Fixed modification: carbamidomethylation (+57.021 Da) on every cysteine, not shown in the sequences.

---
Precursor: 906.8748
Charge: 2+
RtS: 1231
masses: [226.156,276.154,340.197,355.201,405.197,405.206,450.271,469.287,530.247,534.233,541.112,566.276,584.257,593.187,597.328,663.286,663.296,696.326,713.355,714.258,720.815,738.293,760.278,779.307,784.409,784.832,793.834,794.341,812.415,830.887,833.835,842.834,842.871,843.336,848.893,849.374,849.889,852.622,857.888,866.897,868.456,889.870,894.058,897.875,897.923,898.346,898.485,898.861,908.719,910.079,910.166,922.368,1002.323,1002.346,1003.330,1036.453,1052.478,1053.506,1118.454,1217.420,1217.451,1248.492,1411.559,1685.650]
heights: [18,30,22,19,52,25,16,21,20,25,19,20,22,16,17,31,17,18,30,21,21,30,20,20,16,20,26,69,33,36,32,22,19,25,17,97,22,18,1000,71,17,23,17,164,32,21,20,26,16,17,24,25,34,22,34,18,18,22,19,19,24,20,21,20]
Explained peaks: 897.875 (precursor-H2O++) | 849.374 (y6) | 405.197 (y3) | 276.154 (y2) | 534.233 (y4) | 898.346 (precursor-NH3++)
Putative peptide: WIMM[Oxidation]EAEGEWEEEK
Probability: 60%
Alternative assignments: WIM[Oxidation]MEAEGEWEEEK (30%)
From protein: Microtubule-actin cross-linking factor 1, isoforms 6/7 (MACF1, O94854)
Protein positions: 327-340
Observed mass: 1811.735 Da

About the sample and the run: Taxonomy: Homo sapiens. Experimental condition: strain: HEK293T; material: cell lysate; extract: TiO2 phosphopeptide enrichment. Protein digestion was performed with trypsin.